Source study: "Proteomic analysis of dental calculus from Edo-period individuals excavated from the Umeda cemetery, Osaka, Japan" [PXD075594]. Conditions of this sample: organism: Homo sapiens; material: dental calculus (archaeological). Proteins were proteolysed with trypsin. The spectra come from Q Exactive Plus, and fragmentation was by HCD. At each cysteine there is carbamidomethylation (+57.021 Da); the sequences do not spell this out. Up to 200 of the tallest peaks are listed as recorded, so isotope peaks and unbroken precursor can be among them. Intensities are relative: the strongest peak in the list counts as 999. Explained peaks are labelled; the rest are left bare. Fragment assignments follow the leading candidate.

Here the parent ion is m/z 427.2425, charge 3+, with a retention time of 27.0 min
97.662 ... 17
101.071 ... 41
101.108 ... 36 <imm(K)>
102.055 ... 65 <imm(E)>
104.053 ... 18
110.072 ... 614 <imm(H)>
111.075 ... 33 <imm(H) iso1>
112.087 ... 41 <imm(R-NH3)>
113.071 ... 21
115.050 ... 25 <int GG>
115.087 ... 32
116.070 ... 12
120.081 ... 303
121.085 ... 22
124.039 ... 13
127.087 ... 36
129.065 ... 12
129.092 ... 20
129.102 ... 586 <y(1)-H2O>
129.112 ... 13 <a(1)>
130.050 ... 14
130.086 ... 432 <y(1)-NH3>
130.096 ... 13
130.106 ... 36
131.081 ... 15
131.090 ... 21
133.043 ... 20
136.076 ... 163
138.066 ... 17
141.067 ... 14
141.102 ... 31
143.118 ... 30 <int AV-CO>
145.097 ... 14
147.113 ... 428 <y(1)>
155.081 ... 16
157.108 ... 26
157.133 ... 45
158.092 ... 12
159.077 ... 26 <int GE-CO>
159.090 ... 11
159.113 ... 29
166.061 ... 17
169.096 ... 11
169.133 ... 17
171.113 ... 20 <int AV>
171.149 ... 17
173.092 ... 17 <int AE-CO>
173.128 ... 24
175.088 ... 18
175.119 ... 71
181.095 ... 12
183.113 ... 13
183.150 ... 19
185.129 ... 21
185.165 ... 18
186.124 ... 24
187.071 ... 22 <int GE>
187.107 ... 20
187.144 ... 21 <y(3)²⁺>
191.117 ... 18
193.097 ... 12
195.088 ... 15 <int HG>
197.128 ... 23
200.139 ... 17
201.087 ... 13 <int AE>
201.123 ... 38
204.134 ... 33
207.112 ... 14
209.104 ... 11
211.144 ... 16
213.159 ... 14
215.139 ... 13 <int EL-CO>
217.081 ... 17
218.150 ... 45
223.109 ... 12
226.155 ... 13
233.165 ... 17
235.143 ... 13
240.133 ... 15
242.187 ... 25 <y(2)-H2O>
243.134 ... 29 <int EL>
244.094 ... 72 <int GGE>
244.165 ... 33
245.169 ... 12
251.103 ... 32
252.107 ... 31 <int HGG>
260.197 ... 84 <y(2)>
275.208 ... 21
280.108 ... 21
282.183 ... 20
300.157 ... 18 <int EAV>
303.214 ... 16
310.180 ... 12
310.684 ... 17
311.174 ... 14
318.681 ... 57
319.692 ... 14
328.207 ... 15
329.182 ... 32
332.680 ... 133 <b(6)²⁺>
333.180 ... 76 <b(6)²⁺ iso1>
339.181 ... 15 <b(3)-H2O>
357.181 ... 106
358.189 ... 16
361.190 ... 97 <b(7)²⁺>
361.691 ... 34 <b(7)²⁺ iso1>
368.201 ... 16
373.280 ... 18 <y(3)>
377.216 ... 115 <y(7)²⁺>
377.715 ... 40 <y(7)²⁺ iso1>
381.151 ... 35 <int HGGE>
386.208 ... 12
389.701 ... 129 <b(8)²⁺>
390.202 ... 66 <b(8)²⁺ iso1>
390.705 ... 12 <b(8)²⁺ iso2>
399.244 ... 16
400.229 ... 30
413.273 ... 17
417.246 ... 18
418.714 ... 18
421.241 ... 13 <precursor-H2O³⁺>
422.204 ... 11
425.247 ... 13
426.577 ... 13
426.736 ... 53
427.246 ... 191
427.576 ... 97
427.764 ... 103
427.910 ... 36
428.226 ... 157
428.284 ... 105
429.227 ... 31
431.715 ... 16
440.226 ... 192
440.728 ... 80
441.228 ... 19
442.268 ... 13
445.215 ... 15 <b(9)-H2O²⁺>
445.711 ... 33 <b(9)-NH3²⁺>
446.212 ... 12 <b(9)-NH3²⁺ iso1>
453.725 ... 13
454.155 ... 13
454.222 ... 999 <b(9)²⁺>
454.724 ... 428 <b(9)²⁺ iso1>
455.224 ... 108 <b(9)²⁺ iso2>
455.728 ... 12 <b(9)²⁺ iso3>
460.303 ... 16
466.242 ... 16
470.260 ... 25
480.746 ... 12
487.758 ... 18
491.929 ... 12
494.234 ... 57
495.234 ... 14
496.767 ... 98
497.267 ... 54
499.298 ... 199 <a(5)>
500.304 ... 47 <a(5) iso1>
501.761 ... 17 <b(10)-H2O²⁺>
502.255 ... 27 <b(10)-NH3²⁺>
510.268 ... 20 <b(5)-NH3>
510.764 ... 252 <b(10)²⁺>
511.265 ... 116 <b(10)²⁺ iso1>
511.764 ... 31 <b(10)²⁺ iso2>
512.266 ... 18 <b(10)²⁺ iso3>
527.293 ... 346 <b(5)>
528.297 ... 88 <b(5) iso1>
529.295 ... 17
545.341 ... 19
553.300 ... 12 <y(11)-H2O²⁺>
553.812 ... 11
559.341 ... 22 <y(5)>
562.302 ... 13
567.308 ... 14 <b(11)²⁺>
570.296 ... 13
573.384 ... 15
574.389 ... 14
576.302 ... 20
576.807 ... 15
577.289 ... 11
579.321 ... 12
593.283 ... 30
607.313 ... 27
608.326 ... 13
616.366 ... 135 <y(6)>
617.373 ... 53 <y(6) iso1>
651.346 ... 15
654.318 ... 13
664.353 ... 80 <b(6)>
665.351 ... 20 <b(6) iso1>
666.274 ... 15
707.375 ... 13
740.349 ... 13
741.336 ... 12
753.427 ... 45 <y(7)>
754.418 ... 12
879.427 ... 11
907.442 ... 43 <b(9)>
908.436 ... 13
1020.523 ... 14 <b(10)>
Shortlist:
* RAEAVHGGELLK (prob. 0.99)
Molecular formula: C55H94N18O17
Intensity explained: 62%
Cleavages seen: 7 of 11
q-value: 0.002
Precursor neutral mass: 1278.706 Da
Termini: one end was not made by the enzyme
Order taken from the database: R1-V5